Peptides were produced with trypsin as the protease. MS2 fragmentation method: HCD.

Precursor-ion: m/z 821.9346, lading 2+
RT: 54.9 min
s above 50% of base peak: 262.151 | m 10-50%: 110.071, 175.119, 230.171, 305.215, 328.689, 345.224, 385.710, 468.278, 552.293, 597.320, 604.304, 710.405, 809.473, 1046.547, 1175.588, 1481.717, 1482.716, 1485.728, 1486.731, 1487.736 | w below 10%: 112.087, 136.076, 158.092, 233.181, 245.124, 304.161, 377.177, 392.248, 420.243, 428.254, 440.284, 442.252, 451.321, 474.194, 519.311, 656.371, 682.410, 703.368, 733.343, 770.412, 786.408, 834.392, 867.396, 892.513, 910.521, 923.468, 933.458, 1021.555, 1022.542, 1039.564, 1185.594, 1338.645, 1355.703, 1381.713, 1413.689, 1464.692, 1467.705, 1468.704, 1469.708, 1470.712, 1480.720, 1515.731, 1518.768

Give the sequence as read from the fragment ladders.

Charge 2+ and m/z 821.9346 put the neutral mass of the precursor at 1641.855 Da.

Stepping through the y ions from the C-terminus, beginning from water plus a proton (19.018):
y1 175.119: +156.101 = R
y2 262.151: +87.032 = S
y3 377.177: +115.026 = D
y5 604.304: +227.127 = a mass that would fit A + R, or L/I + N, or Q + V
y6 733.343: +129.039 = E
y7 834.392: +101.049 = T
y8 933.458: +99.066 = V
y9 1046.547: +113.089 = L/I
y10 1175.588: +129.041 = E
From: last y ion; to: whole peptide (MH+); difference: 467.27 = Y with the terminal +304.21

b series, N-terminal residue first, counted from a proton (1.007):
b1 468.278: +467.271 = Y with the terminal +304.21
b2 597.320: +129.042 = E
b3 710.405: +113.085 = L/I
b4 809.473: +99.068 = V
b5 910.521: +101.048 = T
b6 1039.564: +129.043 = E
b(n) 1381.713: +342.149 = an open gap
Gap between the last b ion and the whole peptide (MH+, less water): 243.14 = a mass that would fit R + S

Sequence with mass gaps: [TMTpro]-YELVTE(227.127 Da)DSR. L = Leu or Ile.

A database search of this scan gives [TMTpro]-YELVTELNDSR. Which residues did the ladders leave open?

227.127 = LN (calculated 227.127)
Calculated mass 1641.853 Da; observed 1641.855 Da.

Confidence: 0.99
Explained peaks: 112.087: imm. R-NH3, 136.076: imm. Y, 158.092: y1-NH3, 175.119: y1, 245.124: y2-NH3, 262.151: y2, 305.215: tag ion, 377.177: y3, 440.284: a1, 468.278: b1, 474.194: y4-NH3, 597.320: b2, 604.304: y5, 682.410: a3, 710.405: b3, 733.343: y6, 809.473: b4, 834.392: y7, 892.513: b5-H2O, 910.521: b5, 933.458: y8, 1021.555: b6-H2O, 1039.564: b6, 1046.547: y9, 1175.588: y10, 1381.713: b9